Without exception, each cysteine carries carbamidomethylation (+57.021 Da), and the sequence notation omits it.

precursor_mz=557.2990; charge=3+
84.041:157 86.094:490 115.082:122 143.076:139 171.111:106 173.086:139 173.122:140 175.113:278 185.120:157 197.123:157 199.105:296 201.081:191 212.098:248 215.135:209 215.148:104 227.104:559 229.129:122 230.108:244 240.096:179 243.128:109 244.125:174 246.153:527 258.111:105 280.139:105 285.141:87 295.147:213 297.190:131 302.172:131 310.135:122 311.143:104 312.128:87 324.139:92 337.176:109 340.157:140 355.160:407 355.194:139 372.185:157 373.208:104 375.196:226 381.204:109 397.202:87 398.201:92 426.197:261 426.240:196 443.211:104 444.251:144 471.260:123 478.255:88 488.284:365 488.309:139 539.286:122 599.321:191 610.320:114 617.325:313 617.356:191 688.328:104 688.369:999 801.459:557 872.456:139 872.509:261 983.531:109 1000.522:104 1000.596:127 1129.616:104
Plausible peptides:
* AASLTPEQALAELEAR, 0.99
Precursor mass error: +4.1 ppm
Precursor neutral mass: 1668.875 Da
Order not shown by the fragments: A1-T5, P6-E7, Q8-A9, A15-R16
Annotated peaks:
m/z 246.153: y2+
m/z 375.196: y3+
m/z 488.284: y4+
m/z 617.325: y5+
m/z 688.369: y6+
m/z 801.459: y7+
m/z 1000.522: y9+
m/z 444.251: b5+
m/z 229.129: y2-NH3+
m/z 471.260: y4-NH3+
m/z 599.321: y5-H2O+
m/z 983.531: y9-NH3+
m/z 426.240: b5-H2O+
m/z 302.172: internal-SLT
m/z 355.160: internal-PEQ
m/z 373.208: internal-ASLT
m/z 426.197: internal-PEQA
m/z 443.211: internal-AELE
m/z 539.286: internal-PEQAL
m/z 610.320: internal-PEQALA
m/z 86.094: imm(L/I)

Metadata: In terms of species, the sample is from Klebsiella pneumoniae. Experimental condition: extract: phosphopeptide enrichment. Enzymatic digestion was performed using trypsin. The spectra were recorded on TripleTOF 5600.